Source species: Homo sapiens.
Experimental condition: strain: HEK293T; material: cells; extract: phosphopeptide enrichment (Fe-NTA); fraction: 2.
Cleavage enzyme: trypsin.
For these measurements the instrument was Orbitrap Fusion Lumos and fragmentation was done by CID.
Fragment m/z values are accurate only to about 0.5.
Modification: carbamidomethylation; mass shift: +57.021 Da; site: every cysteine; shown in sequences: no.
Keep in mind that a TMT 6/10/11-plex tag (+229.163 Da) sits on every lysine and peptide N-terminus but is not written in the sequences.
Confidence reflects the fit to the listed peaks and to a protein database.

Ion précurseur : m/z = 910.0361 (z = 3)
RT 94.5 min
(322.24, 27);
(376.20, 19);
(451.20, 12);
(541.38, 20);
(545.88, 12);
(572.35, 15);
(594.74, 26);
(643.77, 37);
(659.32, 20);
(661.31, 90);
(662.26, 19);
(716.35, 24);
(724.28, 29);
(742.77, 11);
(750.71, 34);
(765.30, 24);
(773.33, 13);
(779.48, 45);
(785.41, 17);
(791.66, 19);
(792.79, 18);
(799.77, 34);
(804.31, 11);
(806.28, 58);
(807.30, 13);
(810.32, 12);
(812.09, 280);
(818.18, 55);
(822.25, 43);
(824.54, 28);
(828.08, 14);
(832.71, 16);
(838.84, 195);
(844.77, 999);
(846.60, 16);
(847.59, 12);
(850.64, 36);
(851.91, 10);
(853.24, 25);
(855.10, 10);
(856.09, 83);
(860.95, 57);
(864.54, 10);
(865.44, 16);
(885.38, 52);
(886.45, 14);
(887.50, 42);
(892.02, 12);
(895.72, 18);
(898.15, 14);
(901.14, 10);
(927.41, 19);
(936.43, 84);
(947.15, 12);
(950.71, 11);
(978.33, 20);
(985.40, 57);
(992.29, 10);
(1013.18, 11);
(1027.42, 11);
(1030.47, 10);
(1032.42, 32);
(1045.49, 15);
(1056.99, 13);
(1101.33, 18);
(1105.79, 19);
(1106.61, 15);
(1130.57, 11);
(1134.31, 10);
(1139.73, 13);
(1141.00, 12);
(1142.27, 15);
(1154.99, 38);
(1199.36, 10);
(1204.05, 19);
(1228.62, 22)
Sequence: ELS[Phospho]NS[Phospho]PLRENS[Phospho]FGS[Phospho]PLEFR (probable)
PTMs: phosphorylation on S3, phosphorylation on S5, phosphorylation on S11 and phosphorylation on S14
Error: -4.5 ppm
Explained intensity: 19%
Species: Homo sapiens
Neutral mass: 2727.086 Da
Order taken from the database: E1-R8, E9-N10, S11-F12, G13-S14, P15-E17, F18-R19
Assigned peaks: y2 = 322.24; y5 = 661.31; y7 = 885.38; b8^2+ = 643.77; b10^2+ = 765.30; y12-98^2+ = 750.71; b3-98 = 541.38; b5-98 = 822.25; b8-98^2+ = 594.74; b10-98^2+ = 716.35; b14-98^2+ = 985.40; b17-98^2+ = 1154.99; b18-98^2+ = 1228.62; y14-98^2+ or y13^2+ = 856.09; y5 M+1 = 662.26; y7 M+1 = 886.45